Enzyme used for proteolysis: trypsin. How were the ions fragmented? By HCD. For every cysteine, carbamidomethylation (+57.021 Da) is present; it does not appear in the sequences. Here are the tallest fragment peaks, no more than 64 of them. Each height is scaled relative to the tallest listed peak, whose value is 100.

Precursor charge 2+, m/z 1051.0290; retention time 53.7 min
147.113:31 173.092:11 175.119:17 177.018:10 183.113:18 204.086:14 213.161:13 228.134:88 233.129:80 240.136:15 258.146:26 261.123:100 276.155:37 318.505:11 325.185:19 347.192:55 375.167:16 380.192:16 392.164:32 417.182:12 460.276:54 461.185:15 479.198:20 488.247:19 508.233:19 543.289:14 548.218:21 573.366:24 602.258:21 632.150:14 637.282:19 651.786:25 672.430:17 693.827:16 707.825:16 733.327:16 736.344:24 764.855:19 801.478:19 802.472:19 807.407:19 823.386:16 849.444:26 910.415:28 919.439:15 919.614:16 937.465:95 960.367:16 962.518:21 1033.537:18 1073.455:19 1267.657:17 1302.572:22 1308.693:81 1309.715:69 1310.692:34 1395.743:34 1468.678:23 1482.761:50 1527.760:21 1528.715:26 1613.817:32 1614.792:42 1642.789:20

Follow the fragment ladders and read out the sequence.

The precursor's neutral mass is 2100.043 Da, given m/z 1051.0290 and charge 2+.

Stepping through the y ions from the C-terminus, beginning from water plus a proton (19.018):
y1 147.113: +128.095 = K
y2 276.155: +129.042 = E
y3 347.192: +71.037 = A
y4 460.276: +113.084 = L/I
y5 573.366: +113.090 = L/I
y6 672.430: +99.064 = V
y7 801.478: +129.048 = E
y? 1308.693: +507.215 = residues not identified by this step
y? 1395.743: +87.050 = S
y? 1482.761: +87.018 = S
y? 1613.817: +131.056 = M
Gap between the last y ion and the whole peptide (MH+): 487.23 = residues not identified by this step

The b ladder begins at 1.007 (a proton) and is read from the N-terminus:
b2 228.134: +227.127 = a gap (could be A + R, or L/I + N, or Q + V, in either order)
b3 325.185: +97.051 = P
b4 488.247: +163.062 = Y

Putting the steps together: [gap 227.127]PYMSS[gap 507.215]EVLLAEK. This is not a full sequence. L = Leu or Ile.

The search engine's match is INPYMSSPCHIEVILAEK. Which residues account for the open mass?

Gap 227.127 -> IN (227.127)
Gap 507.215 -> PC[+57.0215]HI (507.226)
Calculated mass 2100.038 Da; observed 2100.043 Da.

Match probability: 0.99
Annotated peaks: 147.113 is y1+ | 213.161 is int VI | 228.134 is b2+ | 233.129 is int PY-CO | 258.146 is y2-H2O+ | 261.123 is int PY | 276.155 is y2+ | 325.185 is b3+ | 347.192 is y3+ | 375.167 is int NPY | 380.192 is int HIE | 392.164 is int PYM | 460.276 is y4+ | 479.198 is int PYMS | 488.247 is b4+ | 508.233 is int PCHI | 573.366 is y5+ | 602.258 is b5-NH3+ | 672.430 is y6+ | 736.344 is int PCHIEV | 764.855 is b13++ | 801.478 is y7+ | 807.407 is y14++ | 937.465 is y16++ | 1308.693 is y11+ | 1395.743 is y12+ | 1482.761 is y13+ | 1528.715 is b13+ | 1613.817 is y14+